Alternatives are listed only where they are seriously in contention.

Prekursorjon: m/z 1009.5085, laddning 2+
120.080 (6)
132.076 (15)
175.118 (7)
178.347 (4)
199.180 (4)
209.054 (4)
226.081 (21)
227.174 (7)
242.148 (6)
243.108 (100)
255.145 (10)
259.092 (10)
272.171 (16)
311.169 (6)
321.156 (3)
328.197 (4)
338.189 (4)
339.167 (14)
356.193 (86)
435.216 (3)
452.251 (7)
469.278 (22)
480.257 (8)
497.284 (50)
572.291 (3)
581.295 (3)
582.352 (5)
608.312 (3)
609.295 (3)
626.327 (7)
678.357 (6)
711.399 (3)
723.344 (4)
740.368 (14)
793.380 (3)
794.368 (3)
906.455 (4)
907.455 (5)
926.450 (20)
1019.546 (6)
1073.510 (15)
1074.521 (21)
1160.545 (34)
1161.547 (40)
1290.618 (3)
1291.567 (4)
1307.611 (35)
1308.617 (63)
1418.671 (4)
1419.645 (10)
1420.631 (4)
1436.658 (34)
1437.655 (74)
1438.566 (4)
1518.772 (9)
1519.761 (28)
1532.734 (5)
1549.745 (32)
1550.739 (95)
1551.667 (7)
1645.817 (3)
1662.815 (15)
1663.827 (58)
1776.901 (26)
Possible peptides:
#1 NQLLLEFSFWNEPQPR | secure, 99%
Calculated monoisotopic mass: 2017.0058 Da; Mass error: -1.6 ppm; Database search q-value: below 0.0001; From protein: Protein NipSnap homolog 1 (Nipsnap1, O55125); Location: 164-179; Taxon: Mus musculus; Neutral mass: 2017.002 Da; Residues the ladder does not order: N1-Q2, P13-Q14
Interpreted peaks:
* 243.108 = b2
* 356.193 = b3
* 497.284 = y4
* 1161.547 = y9 M+1
* 1307.611 = y10
* 1436.658 = y11
* 1160.545 = y9
* 1549.745 = y12
* 469.278 = b4
* 226.081 = b2-17
* 926.450 = y7
* 272.171 = y2
* 1073.510 = y8
* 1662.815 = y13
* 740.368 = y6
* 339.167 = b3-17
* 255.145 = y2-17
* 1419.645 = y11-17
* 480.257 = y4-17
* 626.327 = y5
* 227.174 = LL internal
* 452.251 = b4-17
* 175.118 = y1
* 242.148 = QL internal
* 120.080 = immonium F
* 582.352 = b5
* 1532.734 = y12-17
* 328.197 = a3
* 199.180 = LL-28 internal
* 1418.671 = y11-18
* 723.344 = y6-17
* 608.312 = y5-18
* 1645.817 = y13-17
* 609.295 = y5-17
* 711.399 = b6

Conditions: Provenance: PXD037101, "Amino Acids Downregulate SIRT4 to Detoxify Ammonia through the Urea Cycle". The sample was taken from Mus musculus. Recorded for this sample: material: liver; extract: carbamyl-lysine peptide immunoenrichment. Enzymatic digestion was performed using trypsin. The spectra come from Orbitrap Fusion Lumos, and fragmentation was by HCD.